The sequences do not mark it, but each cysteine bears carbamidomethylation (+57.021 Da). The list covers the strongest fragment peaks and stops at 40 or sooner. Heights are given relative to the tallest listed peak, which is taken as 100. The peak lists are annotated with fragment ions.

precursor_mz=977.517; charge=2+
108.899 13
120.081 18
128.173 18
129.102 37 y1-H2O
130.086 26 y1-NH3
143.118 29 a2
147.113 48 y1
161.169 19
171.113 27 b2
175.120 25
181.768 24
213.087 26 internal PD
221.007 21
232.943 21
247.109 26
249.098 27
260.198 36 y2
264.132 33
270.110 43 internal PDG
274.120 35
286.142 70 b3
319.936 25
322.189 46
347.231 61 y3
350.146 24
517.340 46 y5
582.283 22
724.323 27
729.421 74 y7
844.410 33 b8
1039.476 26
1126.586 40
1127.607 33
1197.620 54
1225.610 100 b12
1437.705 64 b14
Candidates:
1) GLDIDSSRPNVAPDGLSLK, probability 0.90
Calculated monoisotopic mass: 1953.0167 Da; Intensity explained: 55%; Backbone bonds with an ion: 8 of 18; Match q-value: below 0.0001; Source protein: Centrosome and spindle pole-associated protein 1 (CSPP1, Q1MSJ5); Residues: 1137-1155; Neutral mass: 1953.019 Da; Order not shown by the fragments: G1-L2, I4-R8, P9-A12, P13-D14, G15-L16

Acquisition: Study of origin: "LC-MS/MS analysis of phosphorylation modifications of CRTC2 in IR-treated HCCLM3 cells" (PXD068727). Material from Homo sapiens was analysed. The sample: strain: HCCLM3; material: cells; treatment: ionizing irradiation; extract: CRTC2 pull-down, tryptic digest. The peptides result from digestion with trypsin. Instrument: Orbitrap Eclipse (fragmentation by HCD).